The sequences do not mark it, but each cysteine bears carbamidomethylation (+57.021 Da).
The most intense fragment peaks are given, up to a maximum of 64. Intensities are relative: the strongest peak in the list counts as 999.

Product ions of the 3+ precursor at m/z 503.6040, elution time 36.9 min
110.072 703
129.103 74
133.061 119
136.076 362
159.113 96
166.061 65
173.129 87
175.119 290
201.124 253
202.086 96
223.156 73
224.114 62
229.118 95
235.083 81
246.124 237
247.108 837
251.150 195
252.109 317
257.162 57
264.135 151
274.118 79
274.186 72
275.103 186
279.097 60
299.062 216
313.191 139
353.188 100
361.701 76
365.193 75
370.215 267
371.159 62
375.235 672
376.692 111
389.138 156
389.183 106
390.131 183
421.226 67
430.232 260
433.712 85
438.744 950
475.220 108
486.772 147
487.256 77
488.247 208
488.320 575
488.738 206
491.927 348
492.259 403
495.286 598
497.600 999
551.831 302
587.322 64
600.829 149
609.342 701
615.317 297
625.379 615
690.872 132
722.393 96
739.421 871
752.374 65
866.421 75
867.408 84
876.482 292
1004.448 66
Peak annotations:
175.12  y1 +R
274.19  y2 +V
375.24  y3 +T
488.32  y4 +L
625.38  y5 +H
313.19  y5²⁺
739.42  y6 +N
370.22  y6²⁺
876.48  y7 +H
438.74  y7²⁺
495.29  y8²⁺ +L
551.83  y9²⁺ +L
609.34  y10²⁺ +D
690.87  y11²⁺ +Y
257.16  y2-NH3
722.39  y6-NH3
361.70  y6-NH3²⁺
430.23  y7-NH3²⁺
486.77  y8-NH3²⁺
600.83  y10-NH3²⁺
274.12  b2-H2O
275.10  b2-NH3
390.13  b3-NH3
615.32  b5-H2O
752.37  b6-H2O
376.69  b6-H2O²⁺
866.42  b7-H2O
867.41  b7-NH3
433.71  b7-H2O²⁺
264.14  a2
497.60  precursor-H2O³⁺
173.13  internal TV-CO
201.12  internal TV
223.16  internal LH-CO
224.11  internal HN-CO
229.12  internal DL
251.15  internal LH
252.11  internal HN
279.10  internal YD
365.19  internal LHN
110.07  immonium H
136.08  immonium Y
Suggested sequence: QYDLLHNHLTVR (near certain)
PTMs: none
Monoisotopic mass: 1507.7896 Da
Source protein: Synaptotagmin-17 (SYT17, Q9BSW7)
Position in protein: 193-204
Organism: Homo sapiens

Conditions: organism=Homo sapiens. The spectra were recorded with HCD fragmentation.